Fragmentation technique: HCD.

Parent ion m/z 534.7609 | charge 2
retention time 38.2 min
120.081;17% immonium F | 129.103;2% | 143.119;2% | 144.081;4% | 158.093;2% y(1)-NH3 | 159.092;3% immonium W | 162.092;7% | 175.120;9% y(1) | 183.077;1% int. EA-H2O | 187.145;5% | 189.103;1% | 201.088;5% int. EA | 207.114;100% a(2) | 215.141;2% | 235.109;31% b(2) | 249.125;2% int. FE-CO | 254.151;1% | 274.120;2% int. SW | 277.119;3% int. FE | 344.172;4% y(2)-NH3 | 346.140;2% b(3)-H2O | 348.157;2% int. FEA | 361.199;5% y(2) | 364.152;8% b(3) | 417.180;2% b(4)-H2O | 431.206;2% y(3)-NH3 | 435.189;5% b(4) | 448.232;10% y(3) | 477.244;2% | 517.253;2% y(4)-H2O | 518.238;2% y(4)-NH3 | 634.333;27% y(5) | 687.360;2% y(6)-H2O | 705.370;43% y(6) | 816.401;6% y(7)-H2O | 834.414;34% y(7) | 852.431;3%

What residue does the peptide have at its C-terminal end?
R, arginine.

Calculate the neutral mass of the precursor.
From (m/z − 1.00728) × 2 we get 1067.507 Da.

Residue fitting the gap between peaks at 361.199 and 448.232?
The match is serine (S): gap 87.033, residue mass 87.032.

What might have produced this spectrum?
SFEAVSSWR
Chance of being right: 0.99

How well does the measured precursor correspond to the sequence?
We calculate m/z 534.7591, so the error is +3.4 ppm.

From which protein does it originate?
Ras-related protein Rab-23 (RAB23, Q9ULC3), residues 96 to 104.